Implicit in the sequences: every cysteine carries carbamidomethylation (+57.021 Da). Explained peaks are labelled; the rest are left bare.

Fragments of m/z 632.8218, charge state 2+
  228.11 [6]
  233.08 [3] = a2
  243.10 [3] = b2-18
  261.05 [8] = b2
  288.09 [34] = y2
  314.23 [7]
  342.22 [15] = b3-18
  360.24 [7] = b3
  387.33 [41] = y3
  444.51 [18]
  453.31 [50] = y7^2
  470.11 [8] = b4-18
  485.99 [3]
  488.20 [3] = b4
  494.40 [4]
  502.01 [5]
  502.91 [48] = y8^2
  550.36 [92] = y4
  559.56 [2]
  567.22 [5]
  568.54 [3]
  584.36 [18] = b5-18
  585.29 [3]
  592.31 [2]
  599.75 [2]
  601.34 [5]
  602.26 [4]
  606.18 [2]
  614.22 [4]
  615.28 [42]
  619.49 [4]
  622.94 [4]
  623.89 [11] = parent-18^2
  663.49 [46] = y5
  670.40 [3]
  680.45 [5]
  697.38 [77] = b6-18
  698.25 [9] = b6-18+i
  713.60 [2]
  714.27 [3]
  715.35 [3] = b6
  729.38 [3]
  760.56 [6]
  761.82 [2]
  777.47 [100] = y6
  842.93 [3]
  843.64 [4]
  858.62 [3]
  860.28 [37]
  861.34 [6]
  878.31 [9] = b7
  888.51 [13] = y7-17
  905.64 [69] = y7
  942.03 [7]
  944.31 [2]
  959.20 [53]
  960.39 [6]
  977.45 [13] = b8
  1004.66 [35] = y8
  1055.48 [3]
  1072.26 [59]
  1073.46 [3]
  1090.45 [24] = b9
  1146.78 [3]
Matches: {"EMVQNLM[Dioxidation]VLR": "90%"}
Mods: dioxidation on M7 | Formula: C52H93N15O17S2 | Share of listed intensity explained: 68% | Backbone bonds with an ion: 8 of 9 | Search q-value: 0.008 | Protein match: Glucose-6-phosphate 1-dehydrogenase (G6PD, P11413) | Neutral mass: 1263.629 Da

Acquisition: The sample was sourced from Homo sapiens. Sample details: strain: HEK293T; material: Flag-immunopurified G6PD from cells; genotype: G6PD site-specific acetyl-lysine K403; extract: in-gel trypsin digest of G6PD band. The digest was prepared with trypsin. The spectra come from LTQ Orbitrap, and fragmentation was by CID. Expect fragment mass errors of up to 0.5 m/z.